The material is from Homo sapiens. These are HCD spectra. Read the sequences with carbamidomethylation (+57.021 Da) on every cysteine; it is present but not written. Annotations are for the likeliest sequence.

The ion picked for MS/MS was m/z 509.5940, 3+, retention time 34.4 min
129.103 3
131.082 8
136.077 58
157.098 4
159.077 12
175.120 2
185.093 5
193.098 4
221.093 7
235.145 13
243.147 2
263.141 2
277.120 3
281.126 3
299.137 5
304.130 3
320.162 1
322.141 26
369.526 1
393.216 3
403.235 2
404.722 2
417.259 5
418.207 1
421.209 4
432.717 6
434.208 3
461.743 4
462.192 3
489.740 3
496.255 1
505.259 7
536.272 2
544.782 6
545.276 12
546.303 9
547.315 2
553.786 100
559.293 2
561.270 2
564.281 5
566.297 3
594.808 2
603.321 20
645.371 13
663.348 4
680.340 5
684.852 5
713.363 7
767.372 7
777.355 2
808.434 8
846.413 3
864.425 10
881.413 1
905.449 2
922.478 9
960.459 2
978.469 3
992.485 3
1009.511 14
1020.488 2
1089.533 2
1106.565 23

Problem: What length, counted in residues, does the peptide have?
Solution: A total of 13 residues.

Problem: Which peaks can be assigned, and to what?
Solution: y2^2+ 131.082 | Y immonium 136.077 | internal PS-28 157.098 | b2 159.077 | internal PS 185.093 | internal GY-28 193.098 | internal GY 221.093 | internal YV-28 235.145 | y2-18 243.147 | internal YV 263.141 | internal PSN-18 281.126 | internal PSN 299.137 | b3-18 304.130 | internal GYV 320.162 | b3 322.141 | a4 393.216 | y6^2+ 404.722 | y3 417.259 | b4 421.209 | y7^2+ 461.743 | y8-18^2+ 496.255 | y8^2+ 505.259 | y9-18^2+ 544.782 | y9-17^2+ 545.276 | y4 546.303 | y9^2+ 553.786 | internal PSNYV 561.270 | y10-17^2+ 594.808 | y10^2+ 603.321 | y5 645.371 | y11^2+ 684.852 | y12^2+ 713.363 | y6 808.434 | y7-17 905.449 | y7 922.478 | y8-17 992.485 | y8 1009.511 | y9-17 1089.533 | y9 1106.565

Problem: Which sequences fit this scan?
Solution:
1. TGYVPSNYVERKN (prob. 99%)

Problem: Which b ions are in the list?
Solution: b2, b3 and b4.

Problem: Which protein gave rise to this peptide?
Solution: Cytoplasmic protein NCK2 (NCK2, O43639), residues 48 to 60.

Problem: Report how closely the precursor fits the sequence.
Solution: That is an error of +5.0 ppm, since the calculated m/z is 509.5914.